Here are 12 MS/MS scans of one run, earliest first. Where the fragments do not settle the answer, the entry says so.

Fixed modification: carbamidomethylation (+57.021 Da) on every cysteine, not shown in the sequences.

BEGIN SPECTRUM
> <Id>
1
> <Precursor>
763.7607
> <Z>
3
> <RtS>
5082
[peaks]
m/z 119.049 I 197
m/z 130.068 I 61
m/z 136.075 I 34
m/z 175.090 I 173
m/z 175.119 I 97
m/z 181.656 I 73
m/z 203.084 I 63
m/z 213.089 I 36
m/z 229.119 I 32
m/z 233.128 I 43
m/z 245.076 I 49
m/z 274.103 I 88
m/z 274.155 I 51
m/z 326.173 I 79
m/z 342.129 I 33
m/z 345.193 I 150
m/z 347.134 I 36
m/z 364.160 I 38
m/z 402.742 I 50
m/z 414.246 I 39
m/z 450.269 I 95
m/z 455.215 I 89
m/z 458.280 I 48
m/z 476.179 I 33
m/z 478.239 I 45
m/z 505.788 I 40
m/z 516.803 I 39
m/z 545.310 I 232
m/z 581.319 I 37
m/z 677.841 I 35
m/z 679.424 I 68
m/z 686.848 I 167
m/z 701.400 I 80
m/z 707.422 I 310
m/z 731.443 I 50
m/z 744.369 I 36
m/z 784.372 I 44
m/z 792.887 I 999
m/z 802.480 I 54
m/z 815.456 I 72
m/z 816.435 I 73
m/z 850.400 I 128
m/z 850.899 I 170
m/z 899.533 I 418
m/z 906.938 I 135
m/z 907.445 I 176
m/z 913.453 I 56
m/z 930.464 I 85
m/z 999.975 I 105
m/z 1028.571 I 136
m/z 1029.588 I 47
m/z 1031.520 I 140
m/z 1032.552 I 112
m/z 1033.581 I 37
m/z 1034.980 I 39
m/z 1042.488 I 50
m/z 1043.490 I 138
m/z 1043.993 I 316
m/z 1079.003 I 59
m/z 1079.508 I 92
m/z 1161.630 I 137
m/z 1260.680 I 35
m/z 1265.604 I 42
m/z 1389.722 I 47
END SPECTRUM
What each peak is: 175.119 is y1; 326.173 is internal PLD; 402.742 is b8++; 414.246 is b4; 450.269 is y8++; 455.215 is internal PLDE; 505.788 is y9-H2O++; 581.319 is b11++; 677.841 is y12-NH3++; 679.424 is a7; 707.422 is b7; 731.443 is y6; 802.480 is y7; 899.533 is y8; 1028.571 is y9; 1161.630 is b11
Peptide call: TGVRPPVPLDEVEPASEIVKR as its M+1 isotope
P(correct): 0.99
Explained intensity: 26%; Bond coverage: 9 of 20; Order not fixed by the main ion series: T1-R4, P5-V7, L9-E11, S16-K20

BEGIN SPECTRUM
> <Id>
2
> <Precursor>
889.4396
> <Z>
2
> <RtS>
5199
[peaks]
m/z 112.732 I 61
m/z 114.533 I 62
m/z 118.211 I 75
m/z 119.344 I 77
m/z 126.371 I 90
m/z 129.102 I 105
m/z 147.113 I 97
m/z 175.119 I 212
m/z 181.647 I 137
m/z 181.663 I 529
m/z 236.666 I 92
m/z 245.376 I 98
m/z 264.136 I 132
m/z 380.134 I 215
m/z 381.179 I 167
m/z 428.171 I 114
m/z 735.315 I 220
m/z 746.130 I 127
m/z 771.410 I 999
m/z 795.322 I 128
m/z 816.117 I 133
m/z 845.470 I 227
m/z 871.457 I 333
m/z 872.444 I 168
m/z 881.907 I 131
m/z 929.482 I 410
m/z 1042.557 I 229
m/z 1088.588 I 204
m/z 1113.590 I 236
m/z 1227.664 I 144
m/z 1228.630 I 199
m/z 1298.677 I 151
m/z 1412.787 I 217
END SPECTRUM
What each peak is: 129.102 is y1-H2O; 147.113 is y1; 380.134 is b3; 381.179 is internal PPAD; 735.315 is b7; 771.410 is y7; 872.444 is y8; 929.482 is y9; 1042.557 is y10; 1113.590 is y11; 1227.664 is y12; 1298.677 is y13
Peptide call: MTM(ox)VANALGTPPADMIK as its M+1 isotope
P(correct): 0.65
Lower-ranked matches: M(ox)TMVANALGTPPADMIK as its M+1 isotope (0.35)
The doubt is over which residue is modified.

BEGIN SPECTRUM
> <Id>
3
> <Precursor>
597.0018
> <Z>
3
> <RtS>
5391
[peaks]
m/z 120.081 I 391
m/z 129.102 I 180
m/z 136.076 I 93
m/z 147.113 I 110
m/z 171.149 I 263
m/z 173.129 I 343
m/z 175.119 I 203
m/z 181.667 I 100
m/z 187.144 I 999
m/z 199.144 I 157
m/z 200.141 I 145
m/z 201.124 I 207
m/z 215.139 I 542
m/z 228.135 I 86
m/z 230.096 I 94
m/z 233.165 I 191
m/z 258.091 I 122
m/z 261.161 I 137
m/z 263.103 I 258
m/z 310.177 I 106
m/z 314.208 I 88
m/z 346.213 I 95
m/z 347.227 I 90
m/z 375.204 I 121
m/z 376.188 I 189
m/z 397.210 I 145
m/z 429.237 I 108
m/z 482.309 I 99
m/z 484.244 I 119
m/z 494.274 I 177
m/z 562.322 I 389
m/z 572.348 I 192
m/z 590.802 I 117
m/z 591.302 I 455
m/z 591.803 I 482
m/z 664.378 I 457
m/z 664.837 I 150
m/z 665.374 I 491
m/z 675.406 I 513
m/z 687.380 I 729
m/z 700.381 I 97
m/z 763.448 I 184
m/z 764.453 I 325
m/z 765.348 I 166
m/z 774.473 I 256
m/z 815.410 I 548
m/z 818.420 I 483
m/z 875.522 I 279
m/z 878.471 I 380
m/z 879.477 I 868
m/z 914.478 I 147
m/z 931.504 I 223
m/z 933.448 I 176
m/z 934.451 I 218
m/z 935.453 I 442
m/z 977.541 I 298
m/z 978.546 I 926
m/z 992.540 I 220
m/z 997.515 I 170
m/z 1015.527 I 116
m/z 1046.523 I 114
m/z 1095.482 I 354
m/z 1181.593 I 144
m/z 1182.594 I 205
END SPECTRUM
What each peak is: 129.102 is y1-H2O; 147.113 is y1; 347.227 is y3; 562.322 is y5; 675.406 is y6; 700.381 is b8; 774.473 is y7; 815.410 is b9; 875.522 is y8; 914.478 is b10; 997.515 is b11-H2O; 1015.527 is b11
Peptide call: KLGAAMGADVTVLSQSLK
P(correct): 0.90
Precursor mass error: +1.1 ppm; Explained intensity: 17%; Bond coverage: 8 of 17; Order not fixed by the main ion series: K1-A8, S14-Q15, S16-L17

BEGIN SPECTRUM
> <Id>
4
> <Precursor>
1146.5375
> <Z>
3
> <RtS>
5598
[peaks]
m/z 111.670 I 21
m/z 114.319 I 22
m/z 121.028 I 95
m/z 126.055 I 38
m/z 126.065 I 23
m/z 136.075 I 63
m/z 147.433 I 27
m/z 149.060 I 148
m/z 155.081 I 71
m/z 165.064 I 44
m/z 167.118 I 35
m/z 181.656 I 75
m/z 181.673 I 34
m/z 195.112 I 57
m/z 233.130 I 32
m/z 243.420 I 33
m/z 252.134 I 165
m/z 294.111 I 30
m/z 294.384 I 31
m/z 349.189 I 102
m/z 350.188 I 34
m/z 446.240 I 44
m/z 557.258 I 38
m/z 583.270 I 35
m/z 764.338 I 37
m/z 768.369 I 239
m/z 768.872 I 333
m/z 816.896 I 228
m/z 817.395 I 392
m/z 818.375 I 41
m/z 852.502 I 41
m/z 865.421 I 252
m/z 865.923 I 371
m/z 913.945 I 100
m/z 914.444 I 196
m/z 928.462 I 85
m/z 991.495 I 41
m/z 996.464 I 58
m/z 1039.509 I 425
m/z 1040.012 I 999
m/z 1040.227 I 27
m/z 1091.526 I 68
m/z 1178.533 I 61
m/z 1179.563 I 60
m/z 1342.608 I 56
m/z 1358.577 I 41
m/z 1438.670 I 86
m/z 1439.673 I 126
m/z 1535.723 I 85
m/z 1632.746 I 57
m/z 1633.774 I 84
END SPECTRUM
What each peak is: 136.075 is immonium Y; 252.134 is internal PPG; 349.189 is internal PPGP; 446.240 is internal PPGPP; 768.369 is y15++; 768.872 is y15++ 13C; 816.896 is y16++; 817.395 is y16++ 13C; 865.421 is y17++; 865.923 is y17++ 13C; 913.945 is y18++; 914.444 is y18++ 13C; 928.462 is y10; 1039.509 is y21++; 1040.012 is y21++ 13C; 1091.526 is y11; 1358.577 is b14; 1438.670 is y14; 1439.673 is y14 13C; 1535.723 is y15
Peptide call: ASELGGSQSGGYTYPPGPPPPPYSYGGPFGGPSPR as its M+2 isotope
P(correct): 0.60

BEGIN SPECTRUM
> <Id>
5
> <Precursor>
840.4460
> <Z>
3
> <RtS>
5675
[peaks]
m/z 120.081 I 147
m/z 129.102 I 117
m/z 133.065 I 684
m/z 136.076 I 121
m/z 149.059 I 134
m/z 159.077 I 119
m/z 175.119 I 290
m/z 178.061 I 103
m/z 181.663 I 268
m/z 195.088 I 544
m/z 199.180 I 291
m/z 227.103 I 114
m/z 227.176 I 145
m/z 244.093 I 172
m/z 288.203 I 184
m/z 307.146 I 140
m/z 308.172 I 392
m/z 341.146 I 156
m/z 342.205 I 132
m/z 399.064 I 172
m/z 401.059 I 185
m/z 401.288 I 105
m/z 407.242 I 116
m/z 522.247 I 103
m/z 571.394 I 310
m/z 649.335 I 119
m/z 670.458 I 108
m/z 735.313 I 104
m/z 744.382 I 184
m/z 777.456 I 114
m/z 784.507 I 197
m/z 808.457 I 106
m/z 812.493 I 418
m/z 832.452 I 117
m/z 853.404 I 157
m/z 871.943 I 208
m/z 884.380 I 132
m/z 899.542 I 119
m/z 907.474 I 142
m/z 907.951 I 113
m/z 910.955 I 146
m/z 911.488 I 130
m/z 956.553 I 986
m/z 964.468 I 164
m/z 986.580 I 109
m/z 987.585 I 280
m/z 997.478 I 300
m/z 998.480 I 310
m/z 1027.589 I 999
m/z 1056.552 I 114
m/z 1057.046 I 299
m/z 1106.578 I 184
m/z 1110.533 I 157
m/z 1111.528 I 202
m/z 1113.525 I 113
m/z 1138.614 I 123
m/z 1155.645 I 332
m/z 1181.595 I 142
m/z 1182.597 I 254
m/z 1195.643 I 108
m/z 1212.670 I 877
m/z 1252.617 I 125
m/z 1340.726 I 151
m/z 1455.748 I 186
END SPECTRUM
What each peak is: 120.081 is immonium F; 136.076 is immonium Y; 175.119 is y1; 195.088 is b2; 308.172 is b3; 407.242 is b4; 777.456 is b8; 997.478 is y9; 998.480 is y9 13C; 1056.552 is y21++; 1057.046 is y21++ 13C; 1106.578 is b22-H2O++; 1181.595 is y11; 1182.597 is y11 13C; 1252.617 is y12
Peptide call: GHLVSVLAPASPHAALPDYFVSGGR as its M+1 isotope
P(correct): 0.85
Explained intensity: 24%; Bond coverage: 8 of 24; Order not fixed by the main ion series: G1-H2, S5-A8, P9-H13, A15-L16, P17-G24

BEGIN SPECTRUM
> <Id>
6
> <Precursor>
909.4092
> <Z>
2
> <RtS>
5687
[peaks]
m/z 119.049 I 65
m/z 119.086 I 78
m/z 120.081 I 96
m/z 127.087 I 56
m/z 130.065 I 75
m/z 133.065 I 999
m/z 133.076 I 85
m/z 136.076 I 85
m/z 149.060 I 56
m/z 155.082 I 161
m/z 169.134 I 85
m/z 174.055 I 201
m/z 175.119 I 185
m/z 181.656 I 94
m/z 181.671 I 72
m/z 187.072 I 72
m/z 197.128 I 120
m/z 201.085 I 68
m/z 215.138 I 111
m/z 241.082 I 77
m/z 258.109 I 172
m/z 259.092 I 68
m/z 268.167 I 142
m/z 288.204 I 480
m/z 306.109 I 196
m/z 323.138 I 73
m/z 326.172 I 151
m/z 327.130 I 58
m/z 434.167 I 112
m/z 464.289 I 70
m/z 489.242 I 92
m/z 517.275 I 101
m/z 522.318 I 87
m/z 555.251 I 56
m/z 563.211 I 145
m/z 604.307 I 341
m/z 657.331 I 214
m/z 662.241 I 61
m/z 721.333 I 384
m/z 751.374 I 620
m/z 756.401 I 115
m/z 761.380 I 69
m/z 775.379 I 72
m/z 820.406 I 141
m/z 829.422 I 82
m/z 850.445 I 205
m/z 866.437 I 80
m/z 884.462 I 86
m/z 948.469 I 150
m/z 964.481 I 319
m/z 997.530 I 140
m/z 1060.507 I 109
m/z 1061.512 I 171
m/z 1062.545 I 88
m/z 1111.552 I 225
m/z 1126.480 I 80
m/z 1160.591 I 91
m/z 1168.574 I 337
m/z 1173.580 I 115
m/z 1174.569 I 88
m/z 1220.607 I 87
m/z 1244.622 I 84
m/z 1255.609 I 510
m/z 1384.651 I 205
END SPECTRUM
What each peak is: 120.081 is immonium F; 175.119 is y1; 258.109 is internal QE; 288.204 is y2; 306.109 is b2; 434.167 is b3; 517.275 is y5; 563.211 is b4; 604.307 is y6; 751.374 is y7; 850.445 is y8; 964.481 is y9; 1111.552 is y10; 1168.574 is y11; 1255.609 is y12; 1384.651 is y13
Peptide call: SW(diox)QESGFNVFSGGDLR
P(correct): 0.90
Precursor mass error: +1.2 ppm; Explained intensity: 42%; Bond coverage: 12 of 15; Order not fixed by the main ion series: S1-W2, G12-D14

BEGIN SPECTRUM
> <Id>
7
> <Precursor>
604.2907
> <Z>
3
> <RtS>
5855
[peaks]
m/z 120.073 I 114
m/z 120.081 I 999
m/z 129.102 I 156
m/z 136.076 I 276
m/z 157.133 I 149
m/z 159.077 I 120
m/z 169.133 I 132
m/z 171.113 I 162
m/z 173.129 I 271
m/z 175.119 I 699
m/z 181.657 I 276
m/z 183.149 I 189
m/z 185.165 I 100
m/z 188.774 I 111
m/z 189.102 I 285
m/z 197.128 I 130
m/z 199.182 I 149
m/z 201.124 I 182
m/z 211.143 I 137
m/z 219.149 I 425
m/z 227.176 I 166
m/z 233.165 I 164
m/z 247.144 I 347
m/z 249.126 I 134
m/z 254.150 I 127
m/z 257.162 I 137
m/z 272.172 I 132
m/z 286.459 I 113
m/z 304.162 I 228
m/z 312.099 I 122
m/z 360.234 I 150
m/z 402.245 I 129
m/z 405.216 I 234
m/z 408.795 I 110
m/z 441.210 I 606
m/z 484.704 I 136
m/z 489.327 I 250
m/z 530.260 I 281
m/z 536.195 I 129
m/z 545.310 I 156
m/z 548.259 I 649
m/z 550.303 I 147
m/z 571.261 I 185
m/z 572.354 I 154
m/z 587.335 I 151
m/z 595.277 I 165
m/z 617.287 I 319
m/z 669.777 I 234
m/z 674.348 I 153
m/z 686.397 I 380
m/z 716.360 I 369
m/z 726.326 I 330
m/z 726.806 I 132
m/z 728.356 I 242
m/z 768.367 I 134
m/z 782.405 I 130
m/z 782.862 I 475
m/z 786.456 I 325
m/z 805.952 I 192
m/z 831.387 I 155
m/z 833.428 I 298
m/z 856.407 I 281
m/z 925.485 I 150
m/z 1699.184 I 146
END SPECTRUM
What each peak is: 120.081 is immonium F; 175.119 is y1; 219.149 is a2; 247.144 is b2; 304.162 is y2; 360.234 is b3; 530.260 is y4; 617.287 is y5; 669.777 is y12++; 716.360 is y6; 726.326 is y13++; 782.862 is y14++; 831.387 is y7; 856.407 is y15++
Peptide call: VFLLSPADVDVSPEER with a calcium ion in place of two protons (+37.947 Da) (unlocalised)
P(correct): 0.90

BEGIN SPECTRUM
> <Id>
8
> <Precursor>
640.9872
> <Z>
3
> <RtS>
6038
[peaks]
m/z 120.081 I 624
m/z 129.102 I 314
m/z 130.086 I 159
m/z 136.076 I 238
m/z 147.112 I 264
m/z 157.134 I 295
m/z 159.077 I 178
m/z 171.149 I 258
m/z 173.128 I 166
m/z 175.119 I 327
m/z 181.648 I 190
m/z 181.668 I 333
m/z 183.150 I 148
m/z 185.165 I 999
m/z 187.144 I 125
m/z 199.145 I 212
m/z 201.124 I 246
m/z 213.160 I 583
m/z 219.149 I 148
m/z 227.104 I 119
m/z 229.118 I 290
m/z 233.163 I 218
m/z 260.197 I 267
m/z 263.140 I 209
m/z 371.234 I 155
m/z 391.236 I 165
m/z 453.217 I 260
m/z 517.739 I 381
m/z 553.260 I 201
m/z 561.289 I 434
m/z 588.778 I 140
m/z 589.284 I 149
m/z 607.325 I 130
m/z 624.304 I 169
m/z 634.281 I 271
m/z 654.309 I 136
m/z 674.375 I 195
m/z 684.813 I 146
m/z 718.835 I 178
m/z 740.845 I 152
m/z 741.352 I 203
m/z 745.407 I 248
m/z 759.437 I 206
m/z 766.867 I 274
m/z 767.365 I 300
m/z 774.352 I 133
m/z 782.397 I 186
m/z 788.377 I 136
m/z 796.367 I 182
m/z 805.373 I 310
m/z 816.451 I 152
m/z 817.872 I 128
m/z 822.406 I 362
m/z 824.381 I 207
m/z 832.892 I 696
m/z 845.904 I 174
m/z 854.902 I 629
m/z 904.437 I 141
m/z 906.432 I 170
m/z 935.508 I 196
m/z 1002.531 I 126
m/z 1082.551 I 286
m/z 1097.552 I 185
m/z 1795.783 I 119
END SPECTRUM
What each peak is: 129.102 is y1-H2O; 130.086 is y1-NH3; 147.112 is y1; 185.165 is a2; 213.160 is b2; 260.197 is y2; 371.234 is y3-H2O; 561.289 is y5; 674.375 is y6; 740.845 is y14++; 741.352 is y14++ 13C; 745.407 is y7; 796.367 is y15-H2O++; 805.373 is y15++; 816.451 is y8; 845.904 is y16-H2O++; 854.902 is y16++; 904.437 is y17++
Peptide call: LVVELTPDEAAALGDELK plus a calcium ion in place of two protons (+37.947 Da), site not determined
P(correct): 0.90

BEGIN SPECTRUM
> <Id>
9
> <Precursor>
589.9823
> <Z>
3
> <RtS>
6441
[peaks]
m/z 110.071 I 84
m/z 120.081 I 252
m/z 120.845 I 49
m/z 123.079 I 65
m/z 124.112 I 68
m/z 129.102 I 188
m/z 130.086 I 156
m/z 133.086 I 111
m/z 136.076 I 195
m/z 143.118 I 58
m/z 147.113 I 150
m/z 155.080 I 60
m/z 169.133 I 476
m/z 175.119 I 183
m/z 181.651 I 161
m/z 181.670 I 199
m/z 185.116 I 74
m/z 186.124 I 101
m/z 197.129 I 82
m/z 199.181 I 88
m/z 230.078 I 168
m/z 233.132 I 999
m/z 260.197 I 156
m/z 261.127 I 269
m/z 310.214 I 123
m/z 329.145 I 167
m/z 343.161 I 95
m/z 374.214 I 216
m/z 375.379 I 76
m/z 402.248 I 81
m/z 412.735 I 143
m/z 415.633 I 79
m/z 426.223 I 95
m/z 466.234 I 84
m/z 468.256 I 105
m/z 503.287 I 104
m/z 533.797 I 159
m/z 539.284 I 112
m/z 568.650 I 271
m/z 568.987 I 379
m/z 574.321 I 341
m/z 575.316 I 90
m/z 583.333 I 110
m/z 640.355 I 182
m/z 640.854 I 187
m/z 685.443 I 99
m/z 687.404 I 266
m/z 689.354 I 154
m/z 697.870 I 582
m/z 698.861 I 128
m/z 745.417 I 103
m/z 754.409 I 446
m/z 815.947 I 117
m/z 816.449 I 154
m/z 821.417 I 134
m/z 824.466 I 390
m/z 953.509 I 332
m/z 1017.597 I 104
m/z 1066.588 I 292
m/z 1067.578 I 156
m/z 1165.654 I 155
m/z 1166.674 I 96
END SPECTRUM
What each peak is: 110.071 is immonium H; 129.102 is y1-H2O; 130.086 is y1-NH3; 147.113 is y1; 197.129 is b2-CH4SO; 230.078 is internal N(deam)N; 233.132 is a2; 260.197 is y2; 261.127 is b2; 310.214 is b3-CH4SO; 329.145 is internal N(deam)NV; 343.161 is internal LN(deam)N; 374.214 is b3; 412.735 is y7++; 468.256 is y8-H2O++; 503.287 is y4; 533.797 is y9++; 539.284 is b5-CH4SO; 568.650 is precursor-CH4SO+++; 568.987 is precursor-CH4SO+++ 13C; 574.321 is y5; 583.333 is y10++; 640.355 is y11++; 640.854 is y11++ 13C; 687.404 is y6; 689.354 is y12-NH3++; 697.870 is y12++; 754.409 is y13++; 824.466 is y7; 953.509 is y8; 1066.588 is y9; 1165.654 is y10
Peptide call: M(ox)LLN(deam)NVLEHLAENLK
P(correct): 0.75
Lower-ranked matches: M(ox)LLNN(deam)VLEHLAENLK (0.25)
The doubt is over which residue is modified.

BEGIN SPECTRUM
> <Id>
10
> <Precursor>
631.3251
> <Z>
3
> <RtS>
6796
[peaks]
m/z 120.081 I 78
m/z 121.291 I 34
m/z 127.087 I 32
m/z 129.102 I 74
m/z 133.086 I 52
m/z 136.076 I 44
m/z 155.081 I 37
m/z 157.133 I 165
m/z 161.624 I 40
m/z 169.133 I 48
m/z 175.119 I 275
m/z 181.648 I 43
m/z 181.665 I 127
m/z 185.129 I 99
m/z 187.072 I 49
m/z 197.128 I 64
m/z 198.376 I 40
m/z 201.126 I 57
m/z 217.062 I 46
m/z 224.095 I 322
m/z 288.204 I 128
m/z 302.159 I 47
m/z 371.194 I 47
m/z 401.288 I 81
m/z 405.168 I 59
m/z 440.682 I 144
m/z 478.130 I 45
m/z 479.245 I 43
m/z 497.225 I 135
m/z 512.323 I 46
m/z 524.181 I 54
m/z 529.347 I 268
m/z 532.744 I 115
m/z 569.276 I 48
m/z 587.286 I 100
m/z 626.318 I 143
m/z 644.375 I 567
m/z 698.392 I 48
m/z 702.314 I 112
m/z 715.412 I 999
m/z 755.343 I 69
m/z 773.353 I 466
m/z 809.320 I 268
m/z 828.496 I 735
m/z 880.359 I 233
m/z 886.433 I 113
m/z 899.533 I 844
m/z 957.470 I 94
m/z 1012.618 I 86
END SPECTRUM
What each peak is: 157.133 is internal AI-CO; 175.119 is y1; 185.129 is internal AI; 187.072 is internal DA; 201.126 is internal LS; 288.204 is y2; 371.194 is internal DAIA; 401.288 is y3; 512.323 is y4-NH3; 524.181 is b4; 529.347 is y4; 644.375 is y5; 715.412 is y6; 809.320 is b7; 828.496 is y7; 880.359 is b8; 899.533 is y8; 1012.618 is y9
Peptide call: M(diox)CLSGIDAIALADQLIR
P(correct): 0.85
Precursor mass error: -0.4 ppm; Explained intensity: 64%; Bond coverage: 11 of 16; Order not fixed by the main ion series: M1-S4, G5-D7

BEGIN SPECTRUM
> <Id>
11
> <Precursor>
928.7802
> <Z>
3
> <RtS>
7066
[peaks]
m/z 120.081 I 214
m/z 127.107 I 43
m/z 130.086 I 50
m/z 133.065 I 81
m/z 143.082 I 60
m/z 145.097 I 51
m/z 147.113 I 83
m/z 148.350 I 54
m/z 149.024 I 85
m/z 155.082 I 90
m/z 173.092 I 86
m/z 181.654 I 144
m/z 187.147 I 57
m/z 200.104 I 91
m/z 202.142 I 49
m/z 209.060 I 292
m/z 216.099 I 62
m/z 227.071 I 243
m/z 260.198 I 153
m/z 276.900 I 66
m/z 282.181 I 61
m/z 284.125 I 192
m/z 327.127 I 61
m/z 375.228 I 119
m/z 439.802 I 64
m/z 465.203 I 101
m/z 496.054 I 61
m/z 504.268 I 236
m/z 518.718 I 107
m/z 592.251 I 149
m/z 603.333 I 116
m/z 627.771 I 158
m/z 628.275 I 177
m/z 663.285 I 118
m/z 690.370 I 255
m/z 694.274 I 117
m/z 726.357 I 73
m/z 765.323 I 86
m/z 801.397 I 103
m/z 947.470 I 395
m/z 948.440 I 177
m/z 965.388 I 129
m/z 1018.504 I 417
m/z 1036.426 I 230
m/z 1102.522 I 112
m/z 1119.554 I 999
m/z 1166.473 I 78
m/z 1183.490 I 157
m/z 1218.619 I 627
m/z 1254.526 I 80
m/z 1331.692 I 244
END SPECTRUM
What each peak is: 120.081 is immonium F; 130.086 is y1-NH3; 143.082 is internal AA; 145.097 is a2; 147.113 is y1; 155.082 is b2-H2O; 173.092 is b2; 200.104 is internal AQ; 216.099 is internal QS; 260.198 is y2; 284.125 is b3-H2O; 375.228 is y3; 465.203 is b4; 504.268 is y4; 603.333 is y5; 690.370 is y6; 694.274 is b6; 801.397 is y7-NH3; 947.470 is y8; 965.388 is b9; 1018.504 is y9; 1036.426 is b10; 1102.522 is y10-NH3; 1119.554 is y10; 1166.473 is b11-NH3; 1183.490 is b11; 1218.619 is y11; 1254.526 is b12; 1331.692 is y12
Peptide call: ATEYNN(deam)AAEAFAAQLVTAEQSVEDLK
P(correct): 0.60
Lower-ranked matches: ATEYN(deam)NAAEAFAAQLVTAEQSVEDLK (0.40)
The doubt is over which residue is modified.

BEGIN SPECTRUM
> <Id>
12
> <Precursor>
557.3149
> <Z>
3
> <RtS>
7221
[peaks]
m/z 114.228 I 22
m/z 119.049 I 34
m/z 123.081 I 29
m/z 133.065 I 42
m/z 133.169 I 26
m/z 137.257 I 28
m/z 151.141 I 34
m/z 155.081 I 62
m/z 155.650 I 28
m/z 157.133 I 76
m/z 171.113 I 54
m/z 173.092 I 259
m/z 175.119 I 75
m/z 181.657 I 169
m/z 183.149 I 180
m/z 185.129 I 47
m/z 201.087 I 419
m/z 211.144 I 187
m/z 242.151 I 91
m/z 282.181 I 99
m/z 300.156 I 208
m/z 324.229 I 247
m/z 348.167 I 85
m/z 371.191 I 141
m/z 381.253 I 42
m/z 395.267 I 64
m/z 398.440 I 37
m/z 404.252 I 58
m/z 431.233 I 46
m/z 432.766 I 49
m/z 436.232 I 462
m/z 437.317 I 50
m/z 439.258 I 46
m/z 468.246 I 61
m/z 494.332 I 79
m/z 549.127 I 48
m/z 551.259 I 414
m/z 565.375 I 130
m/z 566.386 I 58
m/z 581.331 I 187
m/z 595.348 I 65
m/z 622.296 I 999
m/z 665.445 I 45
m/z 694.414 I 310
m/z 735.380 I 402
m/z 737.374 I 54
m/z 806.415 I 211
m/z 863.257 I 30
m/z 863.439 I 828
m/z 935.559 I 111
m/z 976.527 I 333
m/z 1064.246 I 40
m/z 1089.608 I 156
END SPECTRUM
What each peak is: 157.133 is internal AI-CO; 171.113 is internal VA; 173.092 is a2; 175.119 is y1; 183.149 is internal PI-CO; 185.129 is internal AI; 201.087 is b2; 211.144 is internal PI; 242.151 is internal LGA; 282.181 is internal API; 300.156 is b3; 324.229 is internal PIL; 348.167 is y2-NH3; 371.191 is b4; 381.253 is internal VAPI; 395.267 is internal APIL; 436.232 is y3; 437.317 is internal PILL; 468.246 is b5; 494.332 is internal PILLG; 551.259 is y4; 565.375 is internal PILLGA; 581.331 is b6; 622.296 is y5; 694.414 is b7; 735.380 is y6; 806.415 is y7; 863.439 is y8; 935.559 is b10; 976.527 is y9; 1089.608 is y10
Peptide call: AEVAPILLGAIADAW(kyn)R
P(correct): 0.90
Precursor mass error: +1.8 ppm; Explained intensity: 87%; Bond coverage: 13 of 15; Order not fixed by the main ion series: A1-E2, A14-W15

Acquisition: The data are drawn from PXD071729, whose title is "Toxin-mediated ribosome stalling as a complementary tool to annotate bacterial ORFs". The sample was taken from Mycobacterium tuberculosis H37Rv. Digestion enzyme: trypsin. These spectra were measured on Orbitrap Eclipse.